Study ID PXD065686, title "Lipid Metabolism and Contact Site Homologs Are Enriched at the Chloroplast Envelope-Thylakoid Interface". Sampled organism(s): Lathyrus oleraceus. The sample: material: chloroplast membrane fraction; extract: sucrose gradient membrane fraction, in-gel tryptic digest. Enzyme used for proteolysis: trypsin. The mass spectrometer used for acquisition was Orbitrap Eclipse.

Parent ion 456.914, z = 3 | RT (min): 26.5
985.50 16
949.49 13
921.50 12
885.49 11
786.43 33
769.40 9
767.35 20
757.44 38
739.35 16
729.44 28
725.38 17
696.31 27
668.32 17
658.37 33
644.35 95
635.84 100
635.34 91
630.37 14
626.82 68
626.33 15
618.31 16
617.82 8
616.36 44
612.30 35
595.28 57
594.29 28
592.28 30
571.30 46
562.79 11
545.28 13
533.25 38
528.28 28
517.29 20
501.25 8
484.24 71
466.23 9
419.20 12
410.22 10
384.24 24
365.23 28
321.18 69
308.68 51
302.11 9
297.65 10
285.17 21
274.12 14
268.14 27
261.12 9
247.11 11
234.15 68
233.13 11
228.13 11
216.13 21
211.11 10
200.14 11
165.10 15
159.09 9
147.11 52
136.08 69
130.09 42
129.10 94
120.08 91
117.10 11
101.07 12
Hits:
1) VQRPYLQYSSK, 0.99
Molecular formula: C62H97N17O18; Measured neutral mass: 1367.720 Da; Order not fixed by the main ion series: P4-Y5
Annotated peaks:
* 147.11 = y1+
* 234.15 = y2+
* 321.18 = y3+
* 484.24 = y4+
* 612.30 = y5+
* 725.38 = y6+
* 985.50 = y8+
* 571.30 = y9++
* 635.34 = y10++
* 228.13 = b2+
* 384.24 = b3+
* 644.35 = b5+
* 757.44 = b6+
* 885.49 = b7+
* 129.10 = y1-H2O+
* 130.09 = y1-NH3+
* 216.13 = y2-H2O+
* 466.23 = y4-H2O+
* 594.29 = y5-H2O+
* 595.28 = y5-NH3+
* 297.65 = y5-H2O++
* 562.79 = y9-NH3++
* 626.82 = y10-NH3++
* 211.11 = b2-NH3+
* 200.14 = a2+
* 616.36 = a5+
* 729.44 = a6+
* 233.13 = internal PY-CO
* 261.12 = internal PY
* 285.17 = internal QR
* 545.28 = internal QRPY
* 101.07 = Q immonium
* 136.08 = Y immonium
* 635.84 = y10++ isotope